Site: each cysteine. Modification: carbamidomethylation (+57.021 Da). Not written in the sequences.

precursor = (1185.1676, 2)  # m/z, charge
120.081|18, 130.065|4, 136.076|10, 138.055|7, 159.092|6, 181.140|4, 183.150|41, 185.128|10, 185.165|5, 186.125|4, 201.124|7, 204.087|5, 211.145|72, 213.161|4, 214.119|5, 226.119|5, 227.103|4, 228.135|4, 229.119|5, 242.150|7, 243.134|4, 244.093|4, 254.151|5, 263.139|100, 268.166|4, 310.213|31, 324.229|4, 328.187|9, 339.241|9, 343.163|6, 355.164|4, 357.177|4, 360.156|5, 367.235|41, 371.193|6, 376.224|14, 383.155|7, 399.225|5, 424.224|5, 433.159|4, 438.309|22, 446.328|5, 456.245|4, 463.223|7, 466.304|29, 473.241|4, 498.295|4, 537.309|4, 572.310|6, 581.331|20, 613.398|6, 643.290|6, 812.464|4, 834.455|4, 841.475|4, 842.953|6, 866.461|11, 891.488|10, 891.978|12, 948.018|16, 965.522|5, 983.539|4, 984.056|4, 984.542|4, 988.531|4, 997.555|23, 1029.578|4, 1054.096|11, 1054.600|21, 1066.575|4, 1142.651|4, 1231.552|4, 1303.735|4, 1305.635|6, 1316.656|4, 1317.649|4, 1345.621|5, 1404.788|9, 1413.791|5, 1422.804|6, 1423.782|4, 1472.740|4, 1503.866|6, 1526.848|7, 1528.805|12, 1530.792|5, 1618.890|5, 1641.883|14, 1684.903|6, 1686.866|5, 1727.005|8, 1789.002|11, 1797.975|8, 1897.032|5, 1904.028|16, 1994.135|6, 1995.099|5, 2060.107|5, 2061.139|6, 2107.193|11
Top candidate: PLVGVN(deam)GLDVTSLRPFDLVIPF (prob. 99%)
Modified residues: deamidation on N6 | Mass error: +6.9 ppm | Backbone bonds with an ion: 14 of 21 | Protein: Filamin-A (FLNA, P21333) | Taxon: Homo sapiens
Peak identities: 263.139: y2+, 376.224: y3+, 1303.735: y11+, 1404.788: y12+, 1503.866: y13+, 1618.890: y14+, 1789.002: y16+, 1904.028: y17+, 2060.107: y19+, 211.145: b2+, 310.213: b3+, 367.235: b4+, 466.304: b5+, 581.331: b6+, 866.461: b9+, 965.522: b10+, 1066.575: b11+, 1422.804: b14+, 891.488: b17++, 948.018: b18++, 997.555: b19++, 2107.193: b20+, 1054.096: b20++, 183.150: a2+, 339.241: a4+, 438.309: a5+, 185.165: internal LV-CO, 201.124: internal VT, 213.161: internal LV, 229.119: internal LD, 328.187: internal LDV, 360.156: internal PFD, 371.193: internal VGVN(deam), 473.241: internal PFDL, 572.310: internal PFDLV, 120.081: immonium F, 1054.600: b20++ isotope

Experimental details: The sample derives from Homo sapiens. Sample conditions: strain: RPE-1; material: cells. For these spectra the fragmentation method was HCD.